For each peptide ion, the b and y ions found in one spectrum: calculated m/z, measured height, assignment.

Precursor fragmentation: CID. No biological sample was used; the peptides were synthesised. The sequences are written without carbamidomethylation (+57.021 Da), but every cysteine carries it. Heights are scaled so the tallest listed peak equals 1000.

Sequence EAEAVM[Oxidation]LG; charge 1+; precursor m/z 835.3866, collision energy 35
[330.130,10] b3+ / [336.159,180] y3+ / [401.167,20] b4+ / [435.227,70] y4+ / [500.235,180] b5+ /
[506.264,50] y5+ / [635.307,70] y6+ / [647.271,320] b6+ / [760.355,1000] b7+

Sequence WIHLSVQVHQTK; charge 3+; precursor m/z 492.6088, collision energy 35
[248.160,10] y2+ / [257.143,30] y4++ / [300.171,60] b2+ / [306.677,20] y5++ / [370.706,20] y6++ /
[376.219,30] y3+ / [420.240,20] y7++ / [432.740,30] b7++ / [437.230,70] b3+ / [463.756,90] y8++ /
[482.274,20] b8++ / [513.278,80] y4+ / [520.298,150] y9++ / [550.314,30] b4+ / [588.828,1000] y10++ /
[612.346,70] y5+ / [614.833,20] b10++ / [637.346,20] b5+ / [645.370,80] y11++ / [665.357,70] b11++ /
[736.414,10] b6+ / [740.405,20] y6+ / [864.473,20] b7+ / [926.505,40] y8+

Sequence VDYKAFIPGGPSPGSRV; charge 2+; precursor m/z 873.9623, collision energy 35
[506.261,20] b4+ / [515.294,30] y5+ / [577.298,40] b5+ / [685.383,40] y14++ / [699.378,20] y7+ /
[724.366,70] b6+ / [756.400,30] y8+ / [766.915,510] y15++ / [813.421,30] y9+ / [815.423,10] b16++ /
[824.428,20] y16++ / [837.451,340] b7+ / [910.474,1000] y10+ / [934.503,10] b8+ / [991.525,10] b9+ /
[1023.558,160] y11+ / [1048.546,10] b10+ / [1170.627,160] y12+ / [1232.631,20] b12+ / [1241.664,140] y13+

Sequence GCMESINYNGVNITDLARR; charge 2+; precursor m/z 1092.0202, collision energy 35
[331.220,30] y2+ / [349.100,20] b3+ / [402.257,30] y3+ / [478.142,60] b4+ / [515.341,800] y4+ /
[529.309,40] y9++ / [557.820,190] y10++ / [565.174,50] b5+ / [614.841,80] y11++ / [630.368,60] y5+ /
[678.259,90] b6+ / [696.373,70] y12++ / [731.416,40] y6+ / [753.395,70] y13++ / [792.302,70] b7+ /
[809.937,90] y14++ / [844.500,180] y7+ / [853.453,880] y15++ / [917.974,30] y16++ / [955.365,110] b8+ /
[958.543,310] y8+ / [983.494,140] y17++ / [1004.964,10] b18++ / [1057.611,40] y9+ / [1063.510,50] y18++ /
[1069.408,60] b9+ / [1114.633,1000] y10+ / [1126.429,10] b10+ / [1225.498,30] b11+ / [1228.676,30] y11+ /
[1339.541,30] b12+ / [1391.739,20] y12+ / [1452.625,50] b13+ / [1505.782,10] y13+ / [1668.699,150] b15+

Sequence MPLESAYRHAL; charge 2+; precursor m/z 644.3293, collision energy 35
[229.101,10] b2+ / [340.198,100] y3+ / [342.185,100] b3+ / [409.219,20] y7++ / [471.227,90] b4+ /
[473.741,20] y8++ / [474.734,10] b8++ / [496.299,120] y4+ / [530.283,120] y9++ / [543.263,280] b9++ /
[558.259,30] b5+ / [578.809,1000] y10++ / [629.296,20] b6+ / [659.362,90] y5+ / [730.399,90] y6+ /
[792.360,10] b7+ / [817.432,260] y7+ / [946.474,130] y8+ / [948.461,70] b8+ / [1059.558,70] y9+ /
[1085.520,30] b9+ / [1156.611,30] y10+

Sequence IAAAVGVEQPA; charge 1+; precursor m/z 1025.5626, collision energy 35
[426.271,20] b5+ / [483.293,30] b6+ / [582.361,130] b7+ / [600.299,30] y6+ / [699.367,30] y7+ /
[711.404,130] b8+ / [770.404,20] y8+ / [839.462,1000] b9+ / [841.441,20] y9+ / [936.515,70] b10+

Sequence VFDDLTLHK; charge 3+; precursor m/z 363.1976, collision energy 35
[247.144,60] b2+ / [249.655,20] y4++ / [306.197,140] y5++ / [397.256,30] y3+ / [421.224,500] y7++ /
[477.198,60] b4+ / [494.759,1000] y8++ / [498.303,40] y4+

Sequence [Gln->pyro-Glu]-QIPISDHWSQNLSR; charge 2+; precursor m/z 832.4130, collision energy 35
[262.151,20] y2+ / [322.176,40] b3+ / [375.235,20] y3+ / [435.260,20] b4+ / [489.278,60] y4+ /
[514.257,150] y8++ / [522.292,30] b5+ / [571.771,20] y9++ / [615.286,190] y10++ / [617.337,70] y5+ /
[671.829,10] y11++ / [701.841,40] b12++ / [704.369,470] y6+ / [720.355,1000] y12++ / [774.378,190] b7+ /
[776.897,30] y13++ / [890.448,410] y7+ / [960.457,120] b8+ / [1027.507,200] y8+ / [1047.489,40] b9+ /
[1142.534,110] y9+ / [1175.548,30] b10+ / [1229.566,140] y10+ / [1289.591,20] b11+ / [1342.650,20] y11+ /
[1402.675,40] b12+ / [1489.707,10] b13+

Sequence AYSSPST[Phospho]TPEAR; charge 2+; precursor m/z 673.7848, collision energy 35
[235.108,110] b2+ / [246.156,60] y2+ / [322.140,70] b3+ / [375.199,10] y3+ / [409.172,60] b4+ /
[421.176,20] y7++ / [469.703,550] y8++ / [472.251,340] y4+ / [506.225,20] b5+ / [513.219,240] y9++ /
[556.735,280] y10++ / [593.257,20] b6+ / [638.266,70] y11++ / [754.313,50] y6+ / [841.345,100] y7+ /
[875.318,30] b8+ / [938.398,1000] y8+ / [972.371,20] b9+ / [1025.430,140] y9+ / [1101.414,30] b10+ /
[1112.462,230] y10+ / [1172.451,10] b11+

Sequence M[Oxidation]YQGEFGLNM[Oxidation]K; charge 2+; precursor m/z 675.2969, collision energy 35
[294.148,90] y2+ / [311.106,210] b2+ / [408.191,400] y3+ / [439.165,420] b3+ / [496.186,50] b4+ /
[520.247,70] y9++ / [521.275,110] y4+ / [578.297,590] y5+ / [601.779,10] y10++ / [625.229,300] b5+ /
[725.365,620] y6+ / [772.297,190] b6+ / [829.319,60] b7+ / [854.408,130] y7+ / [911.429,1000] y8+ /
[942.403,280] b8+ / [1039.488,540] y9+ / [1056.446,90] b9+ / [1202.551,50] y10+ / [1203.481,90] b10+

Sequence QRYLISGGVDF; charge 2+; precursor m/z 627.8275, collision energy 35
[281.113,200] y2+ / [285.167,20] b2+ / [380.182,10] y3+ / [381.219,20] b6++ / [409.730,20] b7++ /
[437.203,40] y4+ / [438.240,40] b8++ / [448.230,50] b3+ / [487.775,90] b9++ / [494.225,120] y5+ /
[545.288,1000] b10++ / [561.314,120] b4+ / [563.798,270] y10++ / [581.257,350] y6+ / [674.398,380] b5+ /
[694.341,90] y7+ / [761.430,120] b6+ / [807.425,20] y8+ / [818.452,40] b7+ / [875.473,60] b8+ /
[970.488,60] y9+ / [974.542,310] b9+ / [1089.569,90] b10+